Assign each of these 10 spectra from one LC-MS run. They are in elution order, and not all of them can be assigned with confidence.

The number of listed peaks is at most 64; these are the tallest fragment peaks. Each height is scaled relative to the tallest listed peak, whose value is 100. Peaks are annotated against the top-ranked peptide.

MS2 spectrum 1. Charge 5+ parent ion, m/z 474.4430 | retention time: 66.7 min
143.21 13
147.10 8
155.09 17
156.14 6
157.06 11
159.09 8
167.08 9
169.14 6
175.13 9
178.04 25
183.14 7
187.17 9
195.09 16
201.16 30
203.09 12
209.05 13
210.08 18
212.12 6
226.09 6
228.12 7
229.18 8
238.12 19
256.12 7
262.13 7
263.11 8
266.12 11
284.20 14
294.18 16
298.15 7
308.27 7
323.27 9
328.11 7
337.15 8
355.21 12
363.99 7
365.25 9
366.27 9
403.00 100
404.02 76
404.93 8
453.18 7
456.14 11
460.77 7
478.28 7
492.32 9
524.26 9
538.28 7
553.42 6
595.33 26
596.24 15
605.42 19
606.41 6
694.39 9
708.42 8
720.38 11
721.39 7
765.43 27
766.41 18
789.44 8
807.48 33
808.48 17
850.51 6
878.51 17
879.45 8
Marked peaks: no ion series assigned
First choice: no peptide assigned
Precursor neutral mass: 2367.179 Da

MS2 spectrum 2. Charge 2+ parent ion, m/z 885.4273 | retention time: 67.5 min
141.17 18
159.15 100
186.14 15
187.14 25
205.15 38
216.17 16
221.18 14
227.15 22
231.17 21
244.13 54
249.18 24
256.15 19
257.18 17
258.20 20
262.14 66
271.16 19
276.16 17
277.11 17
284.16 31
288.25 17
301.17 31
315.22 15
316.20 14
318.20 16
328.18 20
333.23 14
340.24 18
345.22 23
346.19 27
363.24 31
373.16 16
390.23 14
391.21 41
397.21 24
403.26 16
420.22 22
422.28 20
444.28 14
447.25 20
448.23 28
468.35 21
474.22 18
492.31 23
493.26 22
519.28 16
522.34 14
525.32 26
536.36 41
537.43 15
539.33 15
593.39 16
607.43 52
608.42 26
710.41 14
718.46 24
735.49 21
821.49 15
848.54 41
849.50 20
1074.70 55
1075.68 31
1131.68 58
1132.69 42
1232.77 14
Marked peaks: y3 +FQK = 422.28 | y4 +N = 536.36 | y5 +A = 607.43 | y6 +Q = 735.49 | y7 +L = 848.54 | y9 +PE[Carbamidomethyl] = 1131.68 | y10 +T = 1232.77 | b2 +FG = 205.15 | b3 +G = 262.14 | b4 +E = 391.21 | y2-NH3 = 258.20 | y4-NH3 = 519.28 | b2-H2O = 187.14 | b3-H2O = 244.13 | b4-H2O = 373.16 | a4 = 363.24 | y6-NH3 or b7-H2O = 718.46 | y4 isotope = 537.43 | y5 isotope = 608.42 | y7 isotope = 849.50 | y9 isotope = 1132.69
First choice: FGGEFTPE[Carbamidomethyl]LQANFQK
Est. probability: 0.50
Alternatives: FGGE[Carbamidomethyl]FTPELQANFQK, probability 0.05; [Carbamidomethyl]-FGGEFTPELQANFQK, probability 0.05
Precursor neutral mass: 1768.840 Da

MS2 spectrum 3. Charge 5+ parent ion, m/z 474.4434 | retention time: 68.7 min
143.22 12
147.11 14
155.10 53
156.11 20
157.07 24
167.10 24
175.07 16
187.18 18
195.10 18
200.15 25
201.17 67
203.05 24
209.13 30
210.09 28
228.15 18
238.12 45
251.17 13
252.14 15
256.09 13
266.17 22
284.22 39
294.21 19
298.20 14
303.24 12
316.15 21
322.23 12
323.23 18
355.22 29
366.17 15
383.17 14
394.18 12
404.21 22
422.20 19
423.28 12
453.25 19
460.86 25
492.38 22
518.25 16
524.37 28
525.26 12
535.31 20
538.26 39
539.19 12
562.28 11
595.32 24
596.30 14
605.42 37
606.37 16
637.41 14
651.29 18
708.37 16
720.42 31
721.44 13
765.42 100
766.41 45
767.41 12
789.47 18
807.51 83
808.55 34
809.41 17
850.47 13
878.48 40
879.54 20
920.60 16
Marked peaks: y1 +K = 147.11 | y2 +H = 284.22 | y3 +A = 355.22 | y4 +H = 492.38 | y5 +L = 605.42 | y5 2+ = 303.24 | y6 +D = 720.42 | y7 +S = 807.51 | y8 +L = 920.60 | y8 2+ = 460.86 | b2 +[Carbamidomethyl]-AV = 228.15 | b4 +GH = 422.20 | b5 +L = 535.31 | b7 +DD = 765.42 | b8 +L = 878.48 | y2-H2O = 266.17 | y7-H2O = 789.47 | a2 = 200.15 | a8 = 850.47 | b4-H2O or y7 2+ = 404.21 | y5 isotope = 606.37 | y6 isotope = 721.44 | b7 isotope = 766.41 | y7 isotope = 808.55 | b8 isotope = 879.54
First choice: [Carbamidomethyl]-AVGHLDDLPGTLSDLSDLHAHK
Est. probability: 0.60
Alternatives: AVGH[Carbamidomethyl]LDDLPGTLSDLSDLHAHK, probability 0.15
Precursor neutral mass: 2367.181 Da

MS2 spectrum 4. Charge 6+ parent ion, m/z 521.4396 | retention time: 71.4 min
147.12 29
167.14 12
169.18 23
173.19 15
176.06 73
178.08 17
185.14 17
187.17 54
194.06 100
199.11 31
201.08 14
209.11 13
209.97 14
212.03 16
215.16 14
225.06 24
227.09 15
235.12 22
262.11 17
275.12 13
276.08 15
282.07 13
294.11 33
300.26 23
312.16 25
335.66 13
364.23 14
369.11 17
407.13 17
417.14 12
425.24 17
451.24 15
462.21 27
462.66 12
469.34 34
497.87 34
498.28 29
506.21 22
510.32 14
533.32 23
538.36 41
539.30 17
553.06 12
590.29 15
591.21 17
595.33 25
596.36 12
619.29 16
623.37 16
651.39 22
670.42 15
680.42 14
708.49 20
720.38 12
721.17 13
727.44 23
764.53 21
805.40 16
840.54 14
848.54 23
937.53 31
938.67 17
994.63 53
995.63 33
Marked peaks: y1 +K = 147.12 | y2 +D = 262.11 | y4 +SL = 462.21 | y5 +A = 533.32 | y6 +H[Carbamidomethyl] = 727.44 | y6 2+ = 364.23 | y9 +PAV = 994.63 | y9 2+ = 497.87 | y25 3+ = 937.53 | b4 = 451.24 | b5 +S = 538.36 | b6 +L = 651.39 | b7 +L = 764.53 | a2 = 199.11 | a5 = 510.32 | a6 = 623.37 | b5 isotope = 539.30 | y9 isotope = 995.63
First choice: LLSHSLLVTLAC[Carbamidomethyl]HHPSDFTPAVH[Carbamidomethyl]ASLDK
Est. probability: 0.20
Alternatives: LLSHSLLVTLAC[Carbamidomethyl]HH[Carbamidomethyl]PSDFTPAVHASLDK, probability 0.20; LLSHSLLVTLAC[Carbamidomethyl]H[Carbamidomethyl]HPSDFTPAVHASLDK, probability 0.15
Precursor neutral mass: 3122.594 Da

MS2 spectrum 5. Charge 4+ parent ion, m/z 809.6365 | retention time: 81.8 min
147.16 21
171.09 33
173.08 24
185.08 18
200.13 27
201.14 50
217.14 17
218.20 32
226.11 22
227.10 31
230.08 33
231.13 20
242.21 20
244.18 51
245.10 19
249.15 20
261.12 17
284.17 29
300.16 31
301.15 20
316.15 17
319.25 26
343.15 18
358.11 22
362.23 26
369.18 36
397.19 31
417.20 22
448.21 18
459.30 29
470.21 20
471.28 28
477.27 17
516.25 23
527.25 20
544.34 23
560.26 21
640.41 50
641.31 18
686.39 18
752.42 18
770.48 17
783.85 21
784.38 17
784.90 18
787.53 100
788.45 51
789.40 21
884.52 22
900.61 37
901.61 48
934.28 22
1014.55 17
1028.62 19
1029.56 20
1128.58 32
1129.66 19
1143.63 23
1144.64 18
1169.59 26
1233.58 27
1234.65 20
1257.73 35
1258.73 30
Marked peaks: y1 +K = 147.16 | y2 +A = 218.20 | y3 +T = 319.25 | y5 +SA = 477.27 | y11 = 1233.58 | y14 2+ +FSV = 783.85 | b2 +KD = 244.18 | b3 2+ +P = 171.09 | b4 +E = 470.21 | b5 +G = 527.25 | b6 +L = 640.41 | b7 +F = 787.53 | b8 +L = 900.61 | b9 +Q = 1028.62 | b10 +D = 1143.63 | b11 +N = 1257.73 | y2-NH3 = 201.14 | y5-H2O = 459.30 | b2-H2O = 226.11 | b7-NH3 = 770.48 | b6 isotope = 641.31 | b7 isotope = 788.45 | b10 isotope = 1144.64 | y11 isotope = 1234.65 | b11 isotope = 1258.73
First choice: KDPEGLFLQDNIVAEFSVDENGH[Carbamidomethyl]M[Oxidation]SATAK
Est. probability: 0.45
Alternatives: KDPEGLFLQDNIVAEFSVDE[Carbamidomethyl]NGHM[Oxidation]SATAK, probability 0.15; KDPEGLFLQDNIVAEFSVD[Carbamidomethyl]ENGHM[Oxidation]SATAK, probability 0.10
Precursor neutral mass: 3234.517 Da

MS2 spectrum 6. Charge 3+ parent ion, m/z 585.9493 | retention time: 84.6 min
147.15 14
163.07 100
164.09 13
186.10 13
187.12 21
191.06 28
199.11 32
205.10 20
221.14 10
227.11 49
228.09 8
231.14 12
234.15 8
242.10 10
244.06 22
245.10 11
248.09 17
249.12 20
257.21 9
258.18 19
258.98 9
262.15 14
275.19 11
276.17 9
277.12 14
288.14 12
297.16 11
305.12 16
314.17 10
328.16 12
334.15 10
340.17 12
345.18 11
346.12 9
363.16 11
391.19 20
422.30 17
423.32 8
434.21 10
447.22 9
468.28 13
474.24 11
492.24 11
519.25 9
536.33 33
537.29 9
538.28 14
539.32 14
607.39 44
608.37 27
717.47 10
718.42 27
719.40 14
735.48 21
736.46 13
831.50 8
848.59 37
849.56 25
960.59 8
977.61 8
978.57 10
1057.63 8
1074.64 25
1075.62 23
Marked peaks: y1 +K = 147.15 | y2 +Q = 275.19 | y3 +F = 422.30 | y4 +N = 536.33 | y5 +A = 607.39 | y6 +Q = 735.48 | y7 +L = 848.59 | y8 +E = 977.61 | y9 +P = 1074.64 | y9 2+ = 538.28 | b1 +[Carbamyl]-F = 191.06 | b2 +G = 248.09 | b3 +G = 305.12 | b4 +E = 434.21 | y2-H2O = 257.21 | y2-NH3 = 258.18 | y7-NH3 = 831.50 | y8-NH3 = 960.59 | a1 = 163.07 | a3 = 277.12 | y6-H2O or y12-H2O 2+ = 717.47 | y4 isotope = 537.29 | y6 isotope = 736.46 | y7 isotope = 849.56
First choice: [Carbamyl]-FGGEFTPELQANFQK
Est. probability: 0.85
Precursor neutral mass: 1754.826 Da

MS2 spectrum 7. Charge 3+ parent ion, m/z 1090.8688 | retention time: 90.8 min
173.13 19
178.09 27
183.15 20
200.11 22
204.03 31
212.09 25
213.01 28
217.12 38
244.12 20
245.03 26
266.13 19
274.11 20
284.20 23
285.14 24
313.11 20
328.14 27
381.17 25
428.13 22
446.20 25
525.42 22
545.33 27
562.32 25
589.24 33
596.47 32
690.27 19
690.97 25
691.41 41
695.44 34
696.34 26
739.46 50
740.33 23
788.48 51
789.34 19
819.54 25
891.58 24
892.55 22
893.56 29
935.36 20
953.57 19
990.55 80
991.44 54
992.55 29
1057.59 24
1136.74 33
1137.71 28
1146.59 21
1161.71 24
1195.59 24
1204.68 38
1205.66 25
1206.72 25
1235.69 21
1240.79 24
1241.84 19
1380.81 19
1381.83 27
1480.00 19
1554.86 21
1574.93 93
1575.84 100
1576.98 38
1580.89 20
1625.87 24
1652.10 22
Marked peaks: y2 +HK = 284.20 | y6 = 819.54 | y8 2+ +DD = 525.42 | y9 +S = 1136.74 | y11 +PF = 1380.81 | y11 2+ = 690.97 | y12 2+ +P = 739.46 | y13 +P = 1574.93 | b1 +[Carbamyl]-R = 200.11 | b7 = 891.58 | b7 2+ = 446.20 | b8 +V = 990.55 | b9 2+ +V = 545.33 | b10 +D = 1204.68 | b5 or y5 = 691.41 | b8 isotope = 991.44 | y9 isotope = 1137.71 | b10 isotope = 1205.66 | y13 isotope = 1575.84
First choice: [Carbamyl]-RPC[Carbamidomethyl]FSSLVVDETYVPPPFSDDKFIFHK
Est. probability: 0.80
Precursor neutral mass: 3269.585 Da

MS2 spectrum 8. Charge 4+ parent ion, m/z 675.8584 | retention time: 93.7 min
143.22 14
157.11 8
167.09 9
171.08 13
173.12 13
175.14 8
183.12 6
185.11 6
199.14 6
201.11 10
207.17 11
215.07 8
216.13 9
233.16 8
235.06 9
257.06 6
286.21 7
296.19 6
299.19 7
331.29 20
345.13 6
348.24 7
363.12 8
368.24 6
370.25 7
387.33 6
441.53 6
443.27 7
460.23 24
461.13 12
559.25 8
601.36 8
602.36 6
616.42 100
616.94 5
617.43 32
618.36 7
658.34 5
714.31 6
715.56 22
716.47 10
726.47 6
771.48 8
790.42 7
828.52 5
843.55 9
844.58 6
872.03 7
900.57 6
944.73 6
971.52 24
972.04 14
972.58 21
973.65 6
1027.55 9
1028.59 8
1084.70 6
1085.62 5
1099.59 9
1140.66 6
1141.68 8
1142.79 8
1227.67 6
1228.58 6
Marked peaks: no ion series assigned
First choice: unassigned
Precursor neutral mass: 2699.404 Da

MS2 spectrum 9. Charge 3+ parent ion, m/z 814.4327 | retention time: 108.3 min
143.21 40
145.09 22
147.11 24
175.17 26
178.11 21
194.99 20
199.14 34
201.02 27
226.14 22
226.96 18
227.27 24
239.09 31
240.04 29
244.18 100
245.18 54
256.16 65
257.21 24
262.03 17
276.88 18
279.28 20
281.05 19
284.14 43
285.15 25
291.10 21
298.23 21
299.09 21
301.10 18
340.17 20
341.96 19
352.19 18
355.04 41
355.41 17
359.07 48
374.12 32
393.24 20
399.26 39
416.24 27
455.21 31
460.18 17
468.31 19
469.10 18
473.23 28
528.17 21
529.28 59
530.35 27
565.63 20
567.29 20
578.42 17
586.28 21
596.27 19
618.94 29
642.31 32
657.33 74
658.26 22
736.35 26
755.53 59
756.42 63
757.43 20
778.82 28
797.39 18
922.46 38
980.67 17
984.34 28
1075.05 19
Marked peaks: y1 +K = 147.11 | y2 +P = 244.18 | y3 +D = 359.07 | y4 +G = 416.24 | y5 +I = 529.28 | y6 +I = 642.31 | y7 +L = 755.53 | b2 +[Carbamidomethyl]-IL = 284.14 | b3 +D = 399.26 | b4 +E = 528.17 | b5 +E = 657.33 | b6 +V = 756.42 | y2-H2O = 226.14 | a1 = 143.21 | a2 = 256.16 | y5 isotope = 530.35 | b5 isotope = 658.26 | b6 isotope = 757.43
First choice: [Carbamidomethyl]-ILDEEVFEGDIQQLLIIGDPK
Est. probability: 0.75
Precursor neutral mass: 2440.276 Da

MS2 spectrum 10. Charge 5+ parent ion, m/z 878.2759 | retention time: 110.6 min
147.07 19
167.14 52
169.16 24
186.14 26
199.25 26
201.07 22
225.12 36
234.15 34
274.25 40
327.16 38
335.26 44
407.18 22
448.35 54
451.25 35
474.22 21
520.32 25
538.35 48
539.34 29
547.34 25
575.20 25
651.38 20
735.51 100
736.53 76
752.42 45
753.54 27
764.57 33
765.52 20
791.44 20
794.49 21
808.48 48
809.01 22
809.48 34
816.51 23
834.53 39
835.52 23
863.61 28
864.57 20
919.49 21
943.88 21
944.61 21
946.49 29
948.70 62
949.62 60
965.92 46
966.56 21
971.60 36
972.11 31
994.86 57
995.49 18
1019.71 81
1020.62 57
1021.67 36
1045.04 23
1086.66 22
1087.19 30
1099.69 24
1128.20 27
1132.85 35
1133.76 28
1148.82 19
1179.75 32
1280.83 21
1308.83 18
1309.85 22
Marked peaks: y1 +K = 147.07 | y2 +S = 234.15 | y3 +T = 335.26 | y4 +L = 448.35 | y5 +V = 547.34 | y5 2+ = 274.25 | y7 +ST = 735.51 | y8 +V = 834.53 | y9 +N = 948.70 | y10 +A = 1019.71 | y11 +L = 1132.85 | y21 2+ = 1099.69 | b4 = 451.25 | b5 +S = 538.35 | b6 +L = 651.38 | b7 +L = 764.57 | b8 +V = 863.61 | b11 +TLA = 1148.82 | b11 2+ = 575.20 | b12 +C[Carbamidomethyl] = 1308.83 | b14 2+ +H[Carbamidomethyl]L = 808.48 | b17 2+ +PND = 971.60 | b18 2+ +F = 1045.04 | b21 2+ +TPA = 1179.75 | b5-H2O = 520.32 | a2 = 199.25 | a12 = 1280.83 | y8-H2O or y23 3+ = 816.51 | b7 isotope = 765.52 | y8 isotope = 835.52 | b8 isotope = 864.57 | y10 isotope = 1020.62 | y11 isotope = 1133.76
First choice: LLSHSLLVTLAC[Carbamidomethyl]H[Carbamidomethyl]LPNDFTPAVHASLDKFLANVSTVLTSK
Est. probability: 0.70
Precursor neutral mass: 4386.343 Da

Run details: Cleavage enzyme: trypsin. Fragmentation was carried out by HCD. Fragment masses are of low resolution, good to about 0.5 m/z.